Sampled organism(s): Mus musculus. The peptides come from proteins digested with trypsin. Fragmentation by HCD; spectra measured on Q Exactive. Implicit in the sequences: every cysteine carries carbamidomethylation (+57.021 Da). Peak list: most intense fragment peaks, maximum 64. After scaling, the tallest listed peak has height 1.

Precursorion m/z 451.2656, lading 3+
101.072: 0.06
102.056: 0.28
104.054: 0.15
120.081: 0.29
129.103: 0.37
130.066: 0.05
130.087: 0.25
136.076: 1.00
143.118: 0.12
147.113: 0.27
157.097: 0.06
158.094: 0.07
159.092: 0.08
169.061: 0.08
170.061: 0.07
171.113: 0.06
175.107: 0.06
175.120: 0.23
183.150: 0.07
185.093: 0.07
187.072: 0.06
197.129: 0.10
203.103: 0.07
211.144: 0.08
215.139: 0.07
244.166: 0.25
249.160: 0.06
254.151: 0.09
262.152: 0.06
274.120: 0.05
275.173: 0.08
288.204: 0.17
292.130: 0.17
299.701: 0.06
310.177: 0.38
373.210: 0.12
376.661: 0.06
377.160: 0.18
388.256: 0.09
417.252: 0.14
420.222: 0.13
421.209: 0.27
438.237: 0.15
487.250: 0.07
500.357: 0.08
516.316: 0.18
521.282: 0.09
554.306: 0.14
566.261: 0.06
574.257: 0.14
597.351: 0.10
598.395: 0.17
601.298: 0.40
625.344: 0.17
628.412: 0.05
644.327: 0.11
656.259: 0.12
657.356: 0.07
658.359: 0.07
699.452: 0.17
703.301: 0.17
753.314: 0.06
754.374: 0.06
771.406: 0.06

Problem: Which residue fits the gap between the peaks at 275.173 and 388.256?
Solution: It works out to 113.083, which fits leucine or isoleucine (L/I) (residue mass 113.084).

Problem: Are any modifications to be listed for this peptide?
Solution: None to report.

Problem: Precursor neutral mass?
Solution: 1350.775 Da [(m/z − 1.00728) × 3].

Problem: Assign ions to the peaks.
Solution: y(1) (147.113) | y(3) (275.173) | y(4) (388.256) | y(6) (598.395) | y(6)^2 (299.701) | y(12)^2 (597.351) | b(3)^2 (158.094) | b(6) (554.306) | b(7) (625.344) | y(1)-H2O (129.103) | y(1)-NH3 (130.087) | immonium E (102.056)

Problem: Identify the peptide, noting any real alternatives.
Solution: ASRPAAAEPLLGAK - near certain

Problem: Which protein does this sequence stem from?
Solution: Vesicle transport protein SFT2C (Sft2d3, Q9CSV6), residues 17 to 30.

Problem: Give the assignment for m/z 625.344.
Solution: The peak at m/z 625.344 is the ion b(7), which here means the first 7 residues (ASRPAAA), charge 1+.

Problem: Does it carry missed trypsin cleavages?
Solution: No.

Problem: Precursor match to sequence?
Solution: theoretical_mz=451.2613; error=+9.6 ppm.